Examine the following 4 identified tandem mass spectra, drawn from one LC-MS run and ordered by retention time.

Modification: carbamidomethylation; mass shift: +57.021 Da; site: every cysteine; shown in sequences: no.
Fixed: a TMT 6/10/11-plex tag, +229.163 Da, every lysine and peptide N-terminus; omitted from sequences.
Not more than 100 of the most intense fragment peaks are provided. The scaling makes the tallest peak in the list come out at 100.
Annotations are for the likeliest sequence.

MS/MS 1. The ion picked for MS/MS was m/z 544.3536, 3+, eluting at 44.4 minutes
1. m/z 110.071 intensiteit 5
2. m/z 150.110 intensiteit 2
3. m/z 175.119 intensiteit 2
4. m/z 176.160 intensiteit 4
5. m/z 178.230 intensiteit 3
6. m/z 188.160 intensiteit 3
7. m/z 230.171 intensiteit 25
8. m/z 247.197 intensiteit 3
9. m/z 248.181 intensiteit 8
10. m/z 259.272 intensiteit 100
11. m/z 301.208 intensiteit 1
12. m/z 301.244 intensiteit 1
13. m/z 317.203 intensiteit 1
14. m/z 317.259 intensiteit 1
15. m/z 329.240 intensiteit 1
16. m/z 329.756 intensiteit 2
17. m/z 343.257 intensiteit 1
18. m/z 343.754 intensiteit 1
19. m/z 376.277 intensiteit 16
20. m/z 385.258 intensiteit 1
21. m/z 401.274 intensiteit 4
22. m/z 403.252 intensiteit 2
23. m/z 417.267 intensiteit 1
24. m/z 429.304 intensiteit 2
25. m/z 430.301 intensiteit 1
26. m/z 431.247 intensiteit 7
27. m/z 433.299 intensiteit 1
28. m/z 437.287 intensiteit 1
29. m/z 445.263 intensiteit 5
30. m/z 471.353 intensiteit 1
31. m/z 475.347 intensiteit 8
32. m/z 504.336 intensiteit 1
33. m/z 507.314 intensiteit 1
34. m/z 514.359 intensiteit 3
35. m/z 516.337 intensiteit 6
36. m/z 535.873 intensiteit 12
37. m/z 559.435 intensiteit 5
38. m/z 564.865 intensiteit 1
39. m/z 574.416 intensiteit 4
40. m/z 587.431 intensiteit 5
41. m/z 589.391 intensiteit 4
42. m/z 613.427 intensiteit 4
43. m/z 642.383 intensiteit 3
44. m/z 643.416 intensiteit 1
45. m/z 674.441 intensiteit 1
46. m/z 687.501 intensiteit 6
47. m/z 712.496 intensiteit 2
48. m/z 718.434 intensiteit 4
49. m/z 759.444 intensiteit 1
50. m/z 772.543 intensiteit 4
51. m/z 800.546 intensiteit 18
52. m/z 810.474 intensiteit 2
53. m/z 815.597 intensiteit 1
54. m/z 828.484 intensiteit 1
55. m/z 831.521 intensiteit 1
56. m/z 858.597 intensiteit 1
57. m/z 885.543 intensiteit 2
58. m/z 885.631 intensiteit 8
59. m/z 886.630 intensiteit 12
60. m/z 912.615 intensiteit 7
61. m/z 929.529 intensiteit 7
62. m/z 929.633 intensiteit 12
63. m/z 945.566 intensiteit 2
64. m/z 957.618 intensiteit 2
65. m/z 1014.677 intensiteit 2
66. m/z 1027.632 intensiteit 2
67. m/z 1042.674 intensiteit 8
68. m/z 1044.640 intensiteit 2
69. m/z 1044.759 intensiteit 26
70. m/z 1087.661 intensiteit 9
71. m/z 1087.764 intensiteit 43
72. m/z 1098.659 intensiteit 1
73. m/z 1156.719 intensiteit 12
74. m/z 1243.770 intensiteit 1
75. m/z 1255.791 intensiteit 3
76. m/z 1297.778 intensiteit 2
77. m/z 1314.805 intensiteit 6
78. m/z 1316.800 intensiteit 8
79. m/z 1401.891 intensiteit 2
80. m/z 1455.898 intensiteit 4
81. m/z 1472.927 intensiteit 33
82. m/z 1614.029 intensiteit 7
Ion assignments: 230.171 tag ion | 343.754 b2²⁺ | 376.277 y1 | 475.347 y2 | 559.435 a1 | 587.431 b1 | 589.391 y3 | 718.434 y4 | 772.543 a3 | 800.546 b3 | 831.521 y5 | 945.566 y6 | 1014.677 a5 | 1042.674 b5 | 1044.640 y7 | 1156.719 b6 | 1255.791 b7
Top hit: KVNIENVK 99%
Modifications: only the fixed ones
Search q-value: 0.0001
Neutral mass: 1630.039 Da

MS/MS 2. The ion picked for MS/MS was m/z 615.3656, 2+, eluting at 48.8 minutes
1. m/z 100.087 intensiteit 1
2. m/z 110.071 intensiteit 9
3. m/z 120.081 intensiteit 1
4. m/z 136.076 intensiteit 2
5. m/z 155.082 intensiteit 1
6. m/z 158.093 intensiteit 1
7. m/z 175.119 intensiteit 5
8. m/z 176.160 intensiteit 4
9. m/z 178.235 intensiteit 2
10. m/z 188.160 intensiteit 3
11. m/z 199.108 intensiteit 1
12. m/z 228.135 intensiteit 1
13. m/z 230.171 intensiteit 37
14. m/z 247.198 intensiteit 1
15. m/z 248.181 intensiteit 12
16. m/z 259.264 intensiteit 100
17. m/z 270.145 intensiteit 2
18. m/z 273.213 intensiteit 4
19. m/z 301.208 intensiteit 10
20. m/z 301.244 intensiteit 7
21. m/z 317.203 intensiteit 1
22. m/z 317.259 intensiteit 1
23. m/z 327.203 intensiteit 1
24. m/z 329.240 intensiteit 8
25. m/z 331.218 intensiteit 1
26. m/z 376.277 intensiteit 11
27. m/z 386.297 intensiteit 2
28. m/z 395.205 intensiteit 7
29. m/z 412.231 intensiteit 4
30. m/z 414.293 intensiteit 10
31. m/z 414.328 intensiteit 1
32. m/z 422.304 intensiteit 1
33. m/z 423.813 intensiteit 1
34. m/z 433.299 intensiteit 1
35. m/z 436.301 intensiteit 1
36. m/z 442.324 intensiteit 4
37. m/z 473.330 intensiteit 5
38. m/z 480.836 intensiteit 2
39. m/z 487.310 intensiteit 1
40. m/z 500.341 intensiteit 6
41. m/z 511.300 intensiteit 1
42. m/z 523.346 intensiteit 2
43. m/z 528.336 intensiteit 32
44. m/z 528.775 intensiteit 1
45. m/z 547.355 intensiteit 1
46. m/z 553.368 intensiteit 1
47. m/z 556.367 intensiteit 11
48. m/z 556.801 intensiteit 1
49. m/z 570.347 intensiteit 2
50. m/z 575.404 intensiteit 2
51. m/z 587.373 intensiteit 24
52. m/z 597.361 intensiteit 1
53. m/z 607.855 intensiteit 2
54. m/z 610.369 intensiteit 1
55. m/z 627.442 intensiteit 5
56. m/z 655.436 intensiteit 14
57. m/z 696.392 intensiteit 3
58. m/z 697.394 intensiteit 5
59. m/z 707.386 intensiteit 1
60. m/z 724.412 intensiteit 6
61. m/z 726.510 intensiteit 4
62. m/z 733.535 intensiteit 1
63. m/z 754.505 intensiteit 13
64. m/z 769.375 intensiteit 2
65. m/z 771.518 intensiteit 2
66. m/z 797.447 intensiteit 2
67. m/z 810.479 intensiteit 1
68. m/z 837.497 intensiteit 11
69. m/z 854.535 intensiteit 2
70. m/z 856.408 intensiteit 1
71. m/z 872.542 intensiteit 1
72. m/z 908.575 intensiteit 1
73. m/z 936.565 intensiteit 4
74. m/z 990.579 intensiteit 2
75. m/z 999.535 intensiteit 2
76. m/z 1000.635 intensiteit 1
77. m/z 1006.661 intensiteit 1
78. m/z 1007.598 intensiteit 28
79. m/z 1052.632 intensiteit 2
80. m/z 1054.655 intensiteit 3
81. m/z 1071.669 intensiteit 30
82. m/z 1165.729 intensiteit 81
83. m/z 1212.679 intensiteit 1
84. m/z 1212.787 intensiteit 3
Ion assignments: 158.093 y1-NH3 | 175.119 y1 | 230.171 tag ion | 301.244 a1 | 329.240 b1 | 412.231 y4-CH4SO | 414.328 a2 | 442.324 b2 | 511.300 y5-CH4SO | 556.367 b3 | 610.369 y6-CH4SO | 627.442 a4 | 655.436 b4 | 724.412 y7-CH4SO | 726.510 a5 | 754.505 b5 | 837.497 y8-CH4SO | 908.575 b7
Top hit: VINVVPGM[Oxidation]R 90%
Modifications: oxidation on M8
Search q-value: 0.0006
Neutral mass: 1228.717 Da

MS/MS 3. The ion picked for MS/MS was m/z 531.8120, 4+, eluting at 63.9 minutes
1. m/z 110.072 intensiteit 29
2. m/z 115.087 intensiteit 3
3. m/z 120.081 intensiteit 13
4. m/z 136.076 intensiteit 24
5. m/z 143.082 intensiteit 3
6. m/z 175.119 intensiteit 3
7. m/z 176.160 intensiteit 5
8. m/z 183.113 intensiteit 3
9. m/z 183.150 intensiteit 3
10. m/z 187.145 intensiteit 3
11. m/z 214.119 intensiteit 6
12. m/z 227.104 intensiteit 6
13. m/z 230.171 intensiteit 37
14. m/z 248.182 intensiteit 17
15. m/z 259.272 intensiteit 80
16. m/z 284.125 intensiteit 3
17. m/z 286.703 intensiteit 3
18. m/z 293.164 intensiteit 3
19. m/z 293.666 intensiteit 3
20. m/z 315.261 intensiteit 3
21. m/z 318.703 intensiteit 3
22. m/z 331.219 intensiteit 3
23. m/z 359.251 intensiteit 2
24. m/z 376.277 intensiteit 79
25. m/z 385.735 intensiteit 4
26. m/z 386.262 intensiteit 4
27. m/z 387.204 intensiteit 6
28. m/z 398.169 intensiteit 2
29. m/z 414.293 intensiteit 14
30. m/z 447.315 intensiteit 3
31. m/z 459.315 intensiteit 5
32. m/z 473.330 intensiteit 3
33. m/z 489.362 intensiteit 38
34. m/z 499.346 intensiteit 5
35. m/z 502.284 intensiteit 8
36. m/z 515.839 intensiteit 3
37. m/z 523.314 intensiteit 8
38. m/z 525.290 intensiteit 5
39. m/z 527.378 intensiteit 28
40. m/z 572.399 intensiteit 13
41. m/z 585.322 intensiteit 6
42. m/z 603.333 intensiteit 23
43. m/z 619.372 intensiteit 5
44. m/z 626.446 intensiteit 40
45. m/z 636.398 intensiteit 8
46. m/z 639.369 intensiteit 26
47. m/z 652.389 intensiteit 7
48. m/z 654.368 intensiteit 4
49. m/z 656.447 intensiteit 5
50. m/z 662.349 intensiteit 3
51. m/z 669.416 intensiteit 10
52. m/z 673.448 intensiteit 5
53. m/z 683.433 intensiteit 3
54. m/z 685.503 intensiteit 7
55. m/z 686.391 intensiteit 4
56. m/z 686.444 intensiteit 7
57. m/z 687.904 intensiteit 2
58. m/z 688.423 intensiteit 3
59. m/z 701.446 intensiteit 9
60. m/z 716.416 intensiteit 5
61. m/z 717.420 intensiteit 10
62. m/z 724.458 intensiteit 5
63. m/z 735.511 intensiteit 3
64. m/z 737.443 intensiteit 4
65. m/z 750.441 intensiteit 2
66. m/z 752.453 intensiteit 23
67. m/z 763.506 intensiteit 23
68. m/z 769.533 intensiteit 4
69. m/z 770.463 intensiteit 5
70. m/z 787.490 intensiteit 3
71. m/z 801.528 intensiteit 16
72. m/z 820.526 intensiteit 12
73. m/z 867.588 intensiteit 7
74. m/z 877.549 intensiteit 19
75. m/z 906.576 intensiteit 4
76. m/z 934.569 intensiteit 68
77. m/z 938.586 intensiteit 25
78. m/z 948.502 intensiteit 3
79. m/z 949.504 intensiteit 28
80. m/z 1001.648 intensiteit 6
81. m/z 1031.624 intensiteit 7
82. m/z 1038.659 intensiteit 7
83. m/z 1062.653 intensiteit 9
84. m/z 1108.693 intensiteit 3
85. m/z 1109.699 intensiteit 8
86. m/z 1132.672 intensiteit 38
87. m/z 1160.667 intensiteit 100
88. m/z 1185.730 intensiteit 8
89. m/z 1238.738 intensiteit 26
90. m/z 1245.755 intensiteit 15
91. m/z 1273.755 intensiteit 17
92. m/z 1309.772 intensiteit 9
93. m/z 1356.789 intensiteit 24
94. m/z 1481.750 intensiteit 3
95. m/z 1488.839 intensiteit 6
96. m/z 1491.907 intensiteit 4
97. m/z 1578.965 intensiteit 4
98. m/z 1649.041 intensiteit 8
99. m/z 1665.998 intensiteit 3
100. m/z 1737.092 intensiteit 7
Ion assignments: 110.072 H immonium | 227.104 PE internal | 230.171 tag ion | 284.125 GPE internal | 286.703 y3-CH4SO²⁺ | 315.261 a1 | 318.703 y3²⁺ | 359.251 y1-NH3 | 376.277 y1 | 414.293 b2 | 489.362 y2 | 527.378 b3 | 572.399 y3-CH4SO | 619.372 y3-NH3 | 626.446 b4 | 636.398 y3 | 686.444 y4-CH4SO | 687.904 b12²⁺ | 735.511 a5 | 750.441 y4 | 763.506 b5 | 787.490 y5-CH4SO | 820.526 b6 | 877.549 b7 | 906.576 a8 | 934.569 b8 | 1031.624 b9 | 1132.672 a10 | 1160.667 b10 | 1245.755 a11 | 1273.755 b11 | 1356.789 b12-H2O | 1488.839 b13
Top hit: LAIVHGGGPEITNM[Oxidation]LK 99%
Modifications: oxidation on M14
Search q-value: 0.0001
Neutral mass: 2123.219 Da

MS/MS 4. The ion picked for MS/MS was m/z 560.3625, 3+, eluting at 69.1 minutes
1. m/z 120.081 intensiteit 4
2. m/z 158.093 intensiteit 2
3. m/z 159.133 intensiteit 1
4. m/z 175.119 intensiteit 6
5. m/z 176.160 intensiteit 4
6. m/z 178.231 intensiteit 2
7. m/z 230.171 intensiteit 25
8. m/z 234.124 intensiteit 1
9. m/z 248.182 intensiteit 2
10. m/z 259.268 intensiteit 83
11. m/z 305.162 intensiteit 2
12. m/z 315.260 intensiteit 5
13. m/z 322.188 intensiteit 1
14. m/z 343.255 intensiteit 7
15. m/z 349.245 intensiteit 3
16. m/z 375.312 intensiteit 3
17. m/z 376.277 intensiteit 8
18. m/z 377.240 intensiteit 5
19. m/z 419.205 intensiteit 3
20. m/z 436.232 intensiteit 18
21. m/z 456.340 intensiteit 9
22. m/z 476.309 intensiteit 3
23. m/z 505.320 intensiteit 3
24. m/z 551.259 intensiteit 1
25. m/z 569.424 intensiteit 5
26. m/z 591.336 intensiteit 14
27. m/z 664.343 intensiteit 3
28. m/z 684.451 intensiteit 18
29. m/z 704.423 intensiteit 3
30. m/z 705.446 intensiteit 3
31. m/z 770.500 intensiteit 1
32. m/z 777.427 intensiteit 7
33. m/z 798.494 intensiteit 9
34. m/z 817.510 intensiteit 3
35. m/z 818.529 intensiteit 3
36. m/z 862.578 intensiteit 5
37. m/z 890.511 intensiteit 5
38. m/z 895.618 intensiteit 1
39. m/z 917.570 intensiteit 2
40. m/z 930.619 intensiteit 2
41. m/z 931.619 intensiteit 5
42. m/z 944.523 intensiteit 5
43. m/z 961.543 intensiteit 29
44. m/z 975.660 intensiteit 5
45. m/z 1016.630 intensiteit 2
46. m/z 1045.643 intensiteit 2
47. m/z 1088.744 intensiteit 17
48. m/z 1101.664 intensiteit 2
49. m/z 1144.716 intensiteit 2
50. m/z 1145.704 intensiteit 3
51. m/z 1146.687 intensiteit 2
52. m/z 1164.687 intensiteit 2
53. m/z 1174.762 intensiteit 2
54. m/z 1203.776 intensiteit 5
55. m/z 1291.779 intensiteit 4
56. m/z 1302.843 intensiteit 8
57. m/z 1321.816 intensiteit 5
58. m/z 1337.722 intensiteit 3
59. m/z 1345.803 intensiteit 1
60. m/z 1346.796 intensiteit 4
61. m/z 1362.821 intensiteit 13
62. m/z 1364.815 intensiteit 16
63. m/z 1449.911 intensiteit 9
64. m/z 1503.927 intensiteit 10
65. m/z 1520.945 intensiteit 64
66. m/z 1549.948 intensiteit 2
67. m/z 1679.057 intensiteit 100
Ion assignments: 120.081 F immonium | 230.171 tag ion | 349.245 a1 | 376.277 y1 | 377.240 b1 | 476.309 b2 | 505.320 y2 | 591.336 b3 | 704.423 b4 | 817.510 b5 | 862.578 y3 | 975.660 y4 | 1088.744 y5 | 1174.762 b6 | 1203.776 y6 | 1302.843 y7
Top hit: FVDIIKEK 90%
Modifications: only the fixed ones
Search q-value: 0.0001
Neutral mass: 1678.066 Da
Probable co-eluting peptide: LLIDNFR, 2+, precursor 560.34. Ions: 175.119 y1 | 322.188 y2 | 436.232 y3 | 456.340 b2 | 551.259 y4 | 569.424 b3 | 664.343 y5 | 684.451 b4 | 777.427 y6 | 798.494 b5

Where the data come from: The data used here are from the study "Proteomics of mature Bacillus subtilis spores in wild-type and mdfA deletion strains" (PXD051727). Taxonomy: Bacillus subtilis PY79. Experimental condition: strain: PY79; material: mature spores; extract: high pH reversed-phase peptide fraction; fraction: 6. The protease here was trypsin. Measurements were performed with Orbitrap Fusion as the instrument.